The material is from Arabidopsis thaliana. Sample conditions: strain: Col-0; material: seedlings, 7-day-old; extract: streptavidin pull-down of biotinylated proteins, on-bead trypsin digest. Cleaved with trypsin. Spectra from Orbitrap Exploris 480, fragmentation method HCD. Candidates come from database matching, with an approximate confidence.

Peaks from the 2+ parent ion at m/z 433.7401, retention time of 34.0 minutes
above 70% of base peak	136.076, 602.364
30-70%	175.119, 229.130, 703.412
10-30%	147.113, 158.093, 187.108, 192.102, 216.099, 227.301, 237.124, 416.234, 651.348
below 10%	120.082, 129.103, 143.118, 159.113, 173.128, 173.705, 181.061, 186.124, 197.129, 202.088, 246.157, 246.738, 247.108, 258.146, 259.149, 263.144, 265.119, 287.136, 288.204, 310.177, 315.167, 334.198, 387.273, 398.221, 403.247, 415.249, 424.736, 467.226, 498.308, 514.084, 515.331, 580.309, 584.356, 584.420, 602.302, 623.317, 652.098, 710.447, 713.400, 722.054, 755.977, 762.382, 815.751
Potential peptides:
- YTSQVIR: firm
Precursor error: -0.1 ppm
Organism: Arabidopsis thaliana
Precursor neutral mass: 865.466 Da
Residues the ladder does not order: none
Marked peaks: 136.076: imm. Y; 602.364: y5; 175.119: y1; 703.412: y6; 237.124: a2; 216.099: SQ internal; 158.093: y1-NH3; 387.273: y3; 265.119: b2; 498.308: y4-NH3; 515.331: y4; 247.108: b2-H2O; 315.167: SQV internal; 288.204: y2; 584.356: y5-H2O; 424.736: p-H2O++